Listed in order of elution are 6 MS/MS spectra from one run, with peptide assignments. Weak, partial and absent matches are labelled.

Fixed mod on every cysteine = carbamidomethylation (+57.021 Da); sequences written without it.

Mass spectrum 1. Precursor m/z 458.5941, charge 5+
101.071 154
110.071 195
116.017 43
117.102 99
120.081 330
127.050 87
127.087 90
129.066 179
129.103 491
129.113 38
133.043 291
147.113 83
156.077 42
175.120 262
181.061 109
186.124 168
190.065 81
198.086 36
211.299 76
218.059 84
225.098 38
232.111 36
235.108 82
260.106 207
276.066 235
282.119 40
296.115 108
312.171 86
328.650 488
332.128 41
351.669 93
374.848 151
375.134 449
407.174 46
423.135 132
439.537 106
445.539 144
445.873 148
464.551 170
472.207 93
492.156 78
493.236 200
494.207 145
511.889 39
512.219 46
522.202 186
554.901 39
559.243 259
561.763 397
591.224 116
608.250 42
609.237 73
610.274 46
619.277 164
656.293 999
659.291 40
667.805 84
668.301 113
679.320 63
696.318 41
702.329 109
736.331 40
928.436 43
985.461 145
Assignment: VCDFSQCGPN[Deamidated]HGSGKPSCHR with an M+1 precursor, 90%
Mods: deamidation on N10
Calculated mass: 2286.9317 Da
Protein's organism: Clostridioides difficile
Precursor neutral mass: 2287.934 Da (M+1 peak)
Peak annotations:
175.120	y1
472.207	y3
559.243	y4
656.293	y5
328.650	y5(2+)
928.436	y8
985.461	y9
493.236	y9(2+)
561.763	y10(2+)
374.848	y10(3+)
619.277	y11(2+)
667.805	y12(2+)
445.539	y12(3+)
696.318	y13(2+)
464.551	y13(3+)
260.106	b2
375.134	b3
522.202	b4
609.237	b5
610.274	y11-18(2+)
659.291	y12-17(2+)
591.224	b5-18
232.111	a2
494.207	a4
186.124	int. GK
190.065	int. CG-28
218.059	int. CG
235.108	int. FS
276.066	int. CD
282.119	int. HGS
423.135	int. CDF
101.071	immonium Q
110.071	immonium H
120.081	immonium F
129.113	immonium R
133.043	immonium C(cam)
445.873	y12(3+) 13C
668.301	y12(2+) 13C

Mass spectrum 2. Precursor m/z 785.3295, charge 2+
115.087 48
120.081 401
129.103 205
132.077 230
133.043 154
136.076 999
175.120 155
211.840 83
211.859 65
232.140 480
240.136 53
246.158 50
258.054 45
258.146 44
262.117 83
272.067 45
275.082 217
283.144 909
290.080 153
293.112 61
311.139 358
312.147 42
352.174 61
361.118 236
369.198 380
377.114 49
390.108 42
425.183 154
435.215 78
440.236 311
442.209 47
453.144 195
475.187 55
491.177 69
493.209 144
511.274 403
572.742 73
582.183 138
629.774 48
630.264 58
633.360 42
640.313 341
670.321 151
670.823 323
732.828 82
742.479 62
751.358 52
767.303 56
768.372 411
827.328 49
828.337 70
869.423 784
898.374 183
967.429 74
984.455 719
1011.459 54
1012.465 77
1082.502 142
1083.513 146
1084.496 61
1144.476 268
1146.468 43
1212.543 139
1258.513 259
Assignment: YFNCDTQEAAHGR with an M+1 precursor, 99%
Mods: only the fixed ones
Calculated mass: 1567.6474 Da
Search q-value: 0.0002
Protein's organism: Clostridioides difficile
Precursor neutral mass: 1568.644 Da (M+1 peak)
Peak annotations:
175.120	y1
232.140	y2
369.198	y3
440.236	y4
511.274	y5
640.313	y6
768.372	y7
869.423	y8
435.215	y8(2+)
984.455	y9
1144.476	y10
572.742	y10(2+)
1258.513	y11
629.774	y11(2+)
311.139	b2
425.183	b3
352.174	y3-17
312.147	y6-17(2+)
751.358	y7-17
967.429	y9-17
283.144	a2
262.117	int. FN
275.082	int. NC
377.114	int. CDT
390.108	int. NCD
120.081	immonium F
133.043	immonium C(cam)
136.076	immonium Y

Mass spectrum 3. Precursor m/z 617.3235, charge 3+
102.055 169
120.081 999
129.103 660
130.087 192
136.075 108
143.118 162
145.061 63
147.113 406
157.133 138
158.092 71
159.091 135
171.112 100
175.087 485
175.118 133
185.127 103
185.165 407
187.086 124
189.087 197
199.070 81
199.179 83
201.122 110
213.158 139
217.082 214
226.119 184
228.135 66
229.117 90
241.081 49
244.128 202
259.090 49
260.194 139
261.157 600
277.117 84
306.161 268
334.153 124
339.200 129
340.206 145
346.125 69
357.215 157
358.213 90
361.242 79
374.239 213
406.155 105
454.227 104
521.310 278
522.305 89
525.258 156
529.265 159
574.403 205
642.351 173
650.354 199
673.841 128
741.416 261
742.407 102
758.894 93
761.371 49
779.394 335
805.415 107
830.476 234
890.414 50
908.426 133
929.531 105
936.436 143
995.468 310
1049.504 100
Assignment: FWGLGSDGTVGAN[Deamidated]KQAIK, 55%; else FWGLGSDGTVGANKQ[Deamidated]AIK, 15%
The doubt is over which residue is modified.
Precursor neutral mass: 1848.949 Da
Peak annotations, taking the likeliest candidate:
147.113	y1
260.194	y2
929.531	y9
673.841	y14(2+)
758.894	y16(2+)
334.153	b2
129.103	y1-18
130.087	y1-17
306.161	a2
120.081	immonium F
159.091	immonium W

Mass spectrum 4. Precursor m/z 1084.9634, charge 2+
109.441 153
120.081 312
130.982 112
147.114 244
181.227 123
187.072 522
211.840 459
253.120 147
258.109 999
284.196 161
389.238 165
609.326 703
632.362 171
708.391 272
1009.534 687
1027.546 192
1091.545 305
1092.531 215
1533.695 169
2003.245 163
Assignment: GEAFMTN[Deamidated]SCCPGFVGYIEK with an M+1 precursor, 80%; else GEAFMTNSCCPGFVGYIEK with an M+2 precursor, 10%
The 1 Da shift has two readings: isotope or deamidation.
Protein's organism: Clostridioides difficile
Precursor neutral mass: 2167.912 Da (M+1 peak)
Peak annotations, taking the likeliest candidate:
147.114	y1
389.238	y3
609.326	y5
708.391	y6
1009.534	y9
187.072	b2
258.109	b3
120.081	immonium F

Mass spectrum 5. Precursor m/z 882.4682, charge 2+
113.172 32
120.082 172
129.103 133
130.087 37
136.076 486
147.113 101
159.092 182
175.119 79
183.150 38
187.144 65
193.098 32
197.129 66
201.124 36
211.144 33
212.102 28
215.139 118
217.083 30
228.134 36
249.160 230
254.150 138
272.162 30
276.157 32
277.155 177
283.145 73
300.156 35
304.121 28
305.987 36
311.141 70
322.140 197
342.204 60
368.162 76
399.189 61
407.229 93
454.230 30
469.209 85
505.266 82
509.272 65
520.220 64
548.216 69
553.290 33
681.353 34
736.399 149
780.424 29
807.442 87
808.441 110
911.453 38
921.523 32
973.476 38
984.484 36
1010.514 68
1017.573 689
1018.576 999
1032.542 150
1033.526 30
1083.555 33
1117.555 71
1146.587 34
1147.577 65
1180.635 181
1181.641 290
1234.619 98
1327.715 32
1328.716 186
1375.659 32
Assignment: ITGYFYPIAPYSLTR with an M+2 precursor, 99%
Mods: none
Calculated mass: 1760.9138 Da
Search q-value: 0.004
Protein's organism: Clostridioides difficile
Precursor neutral mass: 1762.922 Da (M+2 peak)
Peak annotations:
175.119	y1
736.399	y6
807.442	y7
1017.573	y9
1180.635	y10
1327.715	y11
215.139	b2
272.162	b3
197.129	b2-18
254.150	b3-18
187.144	a2
322.140	int. TGY
368.162	int. GYF
469.209	int. TGYF
120.082	immonium F
136.076	immonium Y
808.441	y7 13C
1018.576	y9 13C
1181.641	y10 13C
1328.716	y11 13C

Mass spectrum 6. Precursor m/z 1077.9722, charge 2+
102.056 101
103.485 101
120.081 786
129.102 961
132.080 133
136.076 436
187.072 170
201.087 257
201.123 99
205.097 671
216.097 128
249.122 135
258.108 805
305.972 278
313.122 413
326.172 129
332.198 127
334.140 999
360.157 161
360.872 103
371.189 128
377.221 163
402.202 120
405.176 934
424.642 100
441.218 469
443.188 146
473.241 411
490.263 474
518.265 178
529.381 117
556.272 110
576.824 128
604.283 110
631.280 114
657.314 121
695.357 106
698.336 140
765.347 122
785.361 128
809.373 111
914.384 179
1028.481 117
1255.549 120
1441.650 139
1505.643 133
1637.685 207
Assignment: FGEALMDAYELEESQKM[Oxidation]F with an M+1 precursor, 99%
Mods: oxidation on M17
Calculated mass: 2152.9333 Da
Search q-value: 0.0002
Protein's organism: Clostridioides difficile
Precursor neutral mass: 2153.930 Da (M+1 peak)
Peak annotations:
313.122	y2
441.218	y3
785.361	y6
914.384	y7
1505.643	y12
205.097	b2
334.140	b3
405.176	b4
518.265	b5
249.122	y2-64
377.221	y3-64
1441.650	y12-64
490.263	a5
187.072	int. GE
201.087	int. EA
216.097	int. SQ
258.108	int. GEA
360.157	int. LMD
371.189	int. GEAL
102.056	immonium E
120.081	immonium F
136.076	immonium Y

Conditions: The sample material stems from Clostridioides difficile 630. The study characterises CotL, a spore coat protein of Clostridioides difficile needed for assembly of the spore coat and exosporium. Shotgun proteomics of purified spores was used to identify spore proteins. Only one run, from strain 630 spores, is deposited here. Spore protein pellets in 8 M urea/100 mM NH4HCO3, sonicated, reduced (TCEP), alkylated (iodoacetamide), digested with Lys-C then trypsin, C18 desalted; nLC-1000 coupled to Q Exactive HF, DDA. Recorded for this sample: strain: 630; material: spores; extract: total spore proteins, urea 8 M. Digest: trypsin. Peptides were fragmented with HCD and the spectra were recorded on Q Exactive HF.